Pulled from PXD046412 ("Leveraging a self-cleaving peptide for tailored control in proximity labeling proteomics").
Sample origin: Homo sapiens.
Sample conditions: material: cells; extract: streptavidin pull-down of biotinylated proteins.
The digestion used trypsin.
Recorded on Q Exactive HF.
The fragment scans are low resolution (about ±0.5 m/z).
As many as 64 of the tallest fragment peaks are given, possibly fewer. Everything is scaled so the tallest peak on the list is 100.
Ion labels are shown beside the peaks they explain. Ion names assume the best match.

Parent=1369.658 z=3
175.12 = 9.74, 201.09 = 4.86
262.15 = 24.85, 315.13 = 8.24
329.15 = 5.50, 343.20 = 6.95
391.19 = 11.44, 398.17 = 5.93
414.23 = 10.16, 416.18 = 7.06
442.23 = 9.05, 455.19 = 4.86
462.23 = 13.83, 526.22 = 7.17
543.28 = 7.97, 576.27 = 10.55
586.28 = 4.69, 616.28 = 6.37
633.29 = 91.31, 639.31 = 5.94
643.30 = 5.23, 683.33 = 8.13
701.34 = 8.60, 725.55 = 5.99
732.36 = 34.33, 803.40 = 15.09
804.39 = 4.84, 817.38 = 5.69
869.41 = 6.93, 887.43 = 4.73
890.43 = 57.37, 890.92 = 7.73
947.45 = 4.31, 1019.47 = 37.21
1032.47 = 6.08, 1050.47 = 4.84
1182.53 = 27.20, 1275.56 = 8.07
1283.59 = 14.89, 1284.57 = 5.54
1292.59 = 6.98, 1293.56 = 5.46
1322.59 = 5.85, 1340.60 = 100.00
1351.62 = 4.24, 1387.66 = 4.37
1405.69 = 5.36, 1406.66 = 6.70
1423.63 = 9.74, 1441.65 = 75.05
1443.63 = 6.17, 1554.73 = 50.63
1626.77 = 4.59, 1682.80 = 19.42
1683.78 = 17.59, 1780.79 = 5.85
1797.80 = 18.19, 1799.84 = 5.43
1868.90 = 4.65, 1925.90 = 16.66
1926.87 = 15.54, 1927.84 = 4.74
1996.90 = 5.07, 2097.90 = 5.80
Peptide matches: none found
Measured neutral mass: 4105.952 Da